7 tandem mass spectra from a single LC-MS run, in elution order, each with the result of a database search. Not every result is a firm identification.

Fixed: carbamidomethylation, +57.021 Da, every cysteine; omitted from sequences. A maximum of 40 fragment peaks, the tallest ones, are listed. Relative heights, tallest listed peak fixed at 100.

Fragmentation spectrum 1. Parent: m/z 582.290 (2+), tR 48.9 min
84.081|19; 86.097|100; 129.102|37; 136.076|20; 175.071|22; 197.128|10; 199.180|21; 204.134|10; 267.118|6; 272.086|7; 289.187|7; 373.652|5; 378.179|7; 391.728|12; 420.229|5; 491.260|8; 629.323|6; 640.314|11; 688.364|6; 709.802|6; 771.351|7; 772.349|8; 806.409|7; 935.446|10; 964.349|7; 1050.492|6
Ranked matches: {"KDNEM[+15.9949]LELR": "low", "INEDTVICAK picked at isotope +1": "very low"}
Different peptides fit this precursor.
Precursor neutral mass: 1162.565 Da
Peaks accounted for under the best match: 806.409 = y6; 84.081 = Imm-K-NH3; 86.097 = Imm-L/I
Probably mixed in: DSSTMGYMAAK, 2+, precursor 581.25. Ions: 289.187 = y3; 420.229 = y4; 640.314 = y6; 771.351 = y7

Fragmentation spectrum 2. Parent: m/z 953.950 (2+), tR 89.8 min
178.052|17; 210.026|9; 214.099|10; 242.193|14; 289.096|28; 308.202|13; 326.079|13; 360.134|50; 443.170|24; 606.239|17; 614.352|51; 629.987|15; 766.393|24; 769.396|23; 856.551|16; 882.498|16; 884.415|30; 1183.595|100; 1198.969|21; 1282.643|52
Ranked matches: no confident match
Precursor neutral mass: 1905.885 Da

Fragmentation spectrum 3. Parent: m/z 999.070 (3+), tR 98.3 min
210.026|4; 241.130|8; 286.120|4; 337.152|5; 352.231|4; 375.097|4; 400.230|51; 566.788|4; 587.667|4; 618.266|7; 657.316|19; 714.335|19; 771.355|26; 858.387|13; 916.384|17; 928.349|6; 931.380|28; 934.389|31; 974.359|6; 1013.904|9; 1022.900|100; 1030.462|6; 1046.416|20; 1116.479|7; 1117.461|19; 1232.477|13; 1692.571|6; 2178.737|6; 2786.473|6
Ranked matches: {"GAGM[+15.9949]PGMFGGAPPSAGGGCEDADCGGPCPGAR picked at isotope +1": "fairly high"}
Elemental formula: C118H180N38O44S5
Backbone bonds with an ion: 9 of 31
Precursor neutral mass: 2994.188 Da (M+1 peak)
Peaks accounted for: 400.230 = y4; 657.316 = y6; 714.335 = y7; 771.355 = y8; 931.380 = y9; 1046.416 = y10; 1117.461 = y11; 1232.477 = y12; 1022.900 = y21²⁺; 1013.904 = y21-H2O²⁺; 286.120 = int(PGM)

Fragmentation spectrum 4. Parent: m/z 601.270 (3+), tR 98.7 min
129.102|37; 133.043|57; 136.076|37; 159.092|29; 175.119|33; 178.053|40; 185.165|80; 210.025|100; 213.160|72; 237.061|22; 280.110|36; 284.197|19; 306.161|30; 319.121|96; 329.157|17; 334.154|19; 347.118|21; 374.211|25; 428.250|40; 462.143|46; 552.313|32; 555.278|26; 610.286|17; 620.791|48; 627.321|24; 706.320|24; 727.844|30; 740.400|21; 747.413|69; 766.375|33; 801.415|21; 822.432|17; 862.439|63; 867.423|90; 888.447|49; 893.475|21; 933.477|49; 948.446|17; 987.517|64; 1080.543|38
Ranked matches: no reliable match
Precursor neutral mass: 1800.788 Da

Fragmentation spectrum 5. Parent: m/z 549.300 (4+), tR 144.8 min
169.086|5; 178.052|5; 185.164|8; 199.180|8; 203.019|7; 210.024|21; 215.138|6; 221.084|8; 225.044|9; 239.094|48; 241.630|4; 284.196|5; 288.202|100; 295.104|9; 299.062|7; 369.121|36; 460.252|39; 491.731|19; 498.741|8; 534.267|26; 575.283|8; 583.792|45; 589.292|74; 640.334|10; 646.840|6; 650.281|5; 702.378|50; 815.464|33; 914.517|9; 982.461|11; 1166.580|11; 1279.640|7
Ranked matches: {"VGATESHATQLALVLLEGDIR picked at isotope +1": "fairly high"}
Elemental formula: C95H161N27O32
Backbone bonds with an ion: 8 of 20
Precursor neutral mass: 2193.171 Da (M+1 peak)
Peaks accounted for: 288.202 = y2; 460.252 = y4; 589.292 = y5; 702.378 = y6; 815.464 = y7; 914.517 = y8; 982.461 = b10; 491.731 = b10²⁺; 1166.580 = b12; 583.792 = b12²⁺; 640.334 = b13²⁺; 575.283 = b12-NH3²⁺; 284.196 = int(ALV)

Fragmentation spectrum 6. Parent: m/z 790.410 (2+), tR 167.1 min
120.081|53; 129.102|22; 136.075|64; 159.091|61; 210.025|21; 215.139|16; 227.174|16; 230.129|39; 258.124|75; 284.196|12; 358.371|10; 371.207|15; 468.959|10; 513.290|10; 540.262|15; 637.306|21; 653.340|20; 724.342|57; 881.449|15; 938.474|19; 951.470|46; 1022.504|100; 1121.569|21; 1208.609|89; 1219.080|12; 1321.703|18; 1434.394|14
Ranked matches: not identified
Precursor neutral mass: 1578.805 Da

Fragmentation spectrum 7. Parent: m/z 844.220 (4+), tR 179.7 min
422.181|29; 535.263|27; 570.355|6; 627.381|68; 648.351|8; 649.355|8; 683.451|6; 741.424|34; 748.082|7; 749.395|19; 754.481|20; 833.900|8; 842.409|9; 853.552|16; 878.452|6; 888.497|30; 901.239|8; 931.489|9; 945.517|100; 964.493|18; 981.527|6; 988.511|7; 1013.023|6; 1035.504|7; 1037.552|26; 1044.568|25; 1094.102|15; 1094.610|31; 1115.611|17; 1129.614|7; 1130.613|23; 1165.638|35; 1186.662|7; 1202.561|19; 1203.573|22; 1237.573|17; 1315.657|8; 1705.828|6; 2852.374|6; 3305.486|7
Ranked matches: no peptide assigned
Precursor neutral mass: 3372.851 Da

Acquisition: The sample was prepared from Caenorhabditis elegans. Sample details: material: whole worms; extract: tryptic digest of worm lysate. Digestion was done with trypsin. The instrument in this experiment was Q Exactive.